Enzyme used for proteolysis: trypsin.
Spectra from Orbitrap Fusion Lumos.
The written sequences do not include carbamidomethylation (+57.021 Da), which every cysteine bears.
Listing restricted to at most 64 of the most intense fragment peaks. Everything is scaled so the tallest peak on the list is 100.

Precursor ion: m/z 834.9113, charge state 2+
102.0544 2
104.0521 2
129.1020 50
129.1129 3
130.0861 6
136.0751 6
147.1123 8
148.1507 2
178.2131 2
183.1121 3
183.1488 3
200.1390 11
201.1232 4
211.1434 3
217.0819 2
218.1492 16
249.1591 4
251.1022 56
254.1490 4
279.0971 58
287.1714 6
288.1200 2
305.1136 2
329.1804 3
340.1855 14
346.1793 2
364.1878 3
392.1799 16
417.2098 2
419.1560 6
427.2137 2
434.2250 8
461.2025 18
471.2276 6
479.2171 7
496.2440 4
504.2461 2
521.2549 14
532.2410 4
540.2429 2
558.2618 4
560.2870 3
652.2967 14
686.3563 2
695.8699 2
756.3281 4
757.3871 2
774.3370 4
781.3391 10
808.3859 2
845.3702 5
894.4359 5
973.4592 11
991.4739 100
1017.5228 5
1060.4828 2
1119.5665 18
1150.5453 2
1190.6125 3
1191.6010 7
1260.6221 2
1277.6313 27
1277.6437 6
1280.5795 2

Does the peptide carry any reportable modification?
None.

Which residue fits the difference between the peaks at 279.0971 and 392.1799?
Observed 113.0828, residue mass 113.0841, matched to leucine or isoleucine (L/I).

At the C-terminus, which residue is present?
K, lysine.

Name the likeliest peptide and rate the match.
DYISAKPLEMSSEAK (confidence 99%)

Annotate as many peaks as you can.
[(991.4739, "y9"), (279.0971, "b2"), (251.1022, "a2"), (129.1020, "y1-H2O"), (461.2025, "b4-H2O"), (1119.5665, "y10"), (392.1799, "b3"), (218.1492, "y2"), (521.2549, "y5"), (652.2967, "y6"), (340.1855, "internal PLE"), (973.4592, "y9-H2O"), (200.1390, "y2-H2O"), (781.3391, "y7"), (147.1123, "y1"), (434.2250, "y4"), (479.2171, "b4"), (1277.6437, "y12"), (130.0861, "y1-NH3"), (471.2276, "internal PLEM"), (287.1714, "internal SAK"), (136.0751, "imm(Y)"), (1017.5228, "b9"), (894.4359, "y8"), (532.2410, "b5-H2O"), (496.2440, "y9++"), (201.1232, "y2-NH3"), (558.2618, "internal PLEMS"), (329.1804, "y3-H2O"), (1190.6125, "y11"), (211.1434, "internal PL"), (560.2870, "y10++"), (364.1878, "a3"), (183.1488, "internal PL-CO"), (757.3871, "b7-H2O"), (695.8699, "y13++"), (217.0819, "internal SE"), (104.0521, "imm(M)"), (288.1200, "internal SEA"), (102.0544, "imm(E)"), (1260.6221, "y12-NH3")]

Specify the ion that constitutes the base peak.
mz=991.4739; ion=y9; description=the last 9 residues (PLEMSSEAK), charge 1+

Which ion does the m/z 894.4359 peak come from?
The peak at m/z 894.4359 is assigned to y8, which represents the last 8 residues (LEMSSEAK), charge 1+.

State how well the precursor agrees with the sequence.
Referenced to the computed m/z of 834.9111, the error is +0.2 ppm.

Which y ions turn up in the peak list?
y1, y2, y4, y5, y6, y7, y8, y9, y10, y11, y12 and y13.